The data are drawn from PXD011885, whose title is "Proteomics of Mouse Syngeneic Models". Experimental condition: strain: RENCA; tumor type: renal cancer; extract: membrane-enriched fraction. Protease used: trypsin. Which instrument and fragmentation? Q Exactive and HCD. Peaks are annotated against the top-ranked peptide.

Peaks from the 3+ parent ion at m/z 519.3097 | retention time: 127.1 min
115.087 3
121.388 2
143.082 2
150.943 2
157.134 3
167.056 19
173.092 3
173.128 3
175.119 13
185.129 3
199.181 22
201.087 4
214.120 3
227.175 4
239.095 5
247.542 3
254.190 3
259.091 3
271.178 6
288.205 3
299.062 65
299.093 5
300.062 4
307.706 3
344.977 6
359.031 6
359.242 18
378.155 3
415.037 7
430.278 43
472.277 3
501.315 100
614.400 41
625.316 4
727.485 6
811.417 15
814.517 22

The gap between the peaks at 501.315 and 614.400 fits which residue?
Spacing 113.085 -> leucine or isoleucine (L/I), residue mass 113.084.

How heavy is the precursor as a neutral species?
The m/z less the proton mass (1.00728), all multiplied by 3, is 1554.907 Da.

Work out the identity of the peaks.
115.087 int. AA-CO, 143.082 int. AA, 157.134 int. IA-CO, 173.092 int. AE-CO, 175.119 y1, 185.129 int. IA, 199.181 a2, 201.087 int. AE, 214.120 int. AAA, 227.175 b2, 259.091 int. EE, 271.178 y2-NH3, 288.205 y2, 307.706 y6(2+), 359.242 y3, 430.278 y4, 501.315 y5, 614.400 y6, 625.316 b6-H2O, 727.485 y7, 811.417 b8-H2O, 814.517 y8

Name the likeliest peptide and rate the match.
LIAEESVSLLAAALR (secure)

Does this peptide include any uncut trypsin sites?
The peptide contains none.

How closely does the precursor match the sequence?
The m/z calculates to 519.3066, so the error is +5.9 ppm.